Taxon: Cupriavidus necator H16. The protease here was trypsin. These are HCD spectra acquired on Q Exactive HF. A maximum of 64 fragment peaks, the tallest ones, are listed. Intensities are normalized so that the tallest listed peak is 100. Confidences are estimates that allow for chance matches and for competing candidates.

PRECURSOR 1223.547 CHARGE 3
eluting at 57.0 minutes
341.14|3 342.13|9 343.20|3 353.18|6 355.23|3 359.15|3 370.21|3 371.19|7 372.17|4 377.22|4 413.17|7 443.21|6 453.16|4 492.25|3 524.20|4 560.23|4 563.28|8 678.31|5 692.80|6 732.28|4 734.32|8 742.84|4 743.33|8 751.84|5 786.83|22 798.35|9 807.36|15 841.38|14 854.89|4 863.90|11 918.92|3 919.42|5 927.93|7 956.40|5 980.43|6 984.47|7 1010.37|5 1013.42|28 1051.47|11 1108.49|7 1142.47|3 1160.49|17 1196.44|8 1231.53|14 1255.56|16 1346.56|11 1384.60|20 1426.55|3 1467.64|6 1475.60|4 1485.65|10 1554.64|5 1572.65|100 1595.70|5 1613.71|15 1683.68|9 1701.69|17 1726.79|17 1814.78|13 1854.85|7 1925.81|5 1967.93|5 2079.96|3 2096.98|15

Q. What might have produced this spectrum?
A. IEEALDGHDAGFETQLQLEPEDAFGDYDADMVK (prob. 0.99)

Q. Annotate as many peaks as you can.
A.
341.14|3 [ETQ-H2O internal] 342.13|9 [PED internal] 343.20|3 [TQL internal] 353.18|6 [QLE-H2O internal] 355.23|3 [LQL internal] 359.15|3 [ETQ internal] 370.21|3 [QLQ internal] 371.19|7 [QLE internal] 372.17|4 [b3] 377.22|4 [y3] 413.17|7 [PEDA internal] 443.21|6 [b4] 453.16|4 [?] 492.25|3 [y4] 524.20|4 [?] 560.23|4 [PEDAF internal] 563.28|8 [y5] 678.31|5 [y6] 692.80|6 [b13^2+] 732.28|4 [?] 734.32|8 [b14-H2O^2+] 742.84|4 [?] 743.33|8 [b14^2+] 751.84|5 [?] 786.83|22 [y14^2+] 798.35|9 [b15-H2O^2+] 807.36|15 [b15^2+] 841.38|14 [y7] 854.89|4 [b16-H2O^2+] 863.90|11 [b16^2+] 918.92|3 [b17-H2O^2+] 919.42|5 [b17-NH3^2+] 927.93|7 [b17^2+] 956.40|5 [y8] 980.43|6 [b9] 984.47|7 [b18^2+] 1010.37|5 [?] 1013.42|28 [y9] 1051.47|11 [b10] 1108.49|7 [b11] 1142.47|3 [y10-H2O] 1160.49|17 [y10] 1196.44|8 [?] 1231.53|14 [y11] 1255.56|16 [b12] 1346.56|11 [y12] 1384.60|20 [b13] 1426.55|3 [?] 1467.64|6 [b14-H2O] 1475.60|4 [y13] 1485.65|10 [b14] 1554.64|5 [y14-H2O] 1572.65|100 [y14] 1595.70|5 [b15-H2O] 1613.71|15 [b15] 1683.68|9 [y15-H2O] 1701.69|17 [y15] 1726.79|17 [b16] 1814.78|13 [y16] 1854.85|7 [b17] 1925.81|5 [y17-NH3] 1967.93|5 [b18] 2079.96|3 [b19-NH3] 2096.98|15 [b19]

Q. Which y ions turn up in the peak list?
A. y3, y4, y5, y6, y7, y8, y9, y10, y11, y12, y13, y14, y15 and y16.

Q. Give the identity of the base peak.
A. m/z 1572.65 is y14: the last 14 residues (PEDAFGDYDADMVK), charge 1+.

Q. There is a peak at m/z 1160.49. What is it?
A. It is y10 at m/z 1160.49: the last 10 residues (FGDYDADMVK), charge 1+.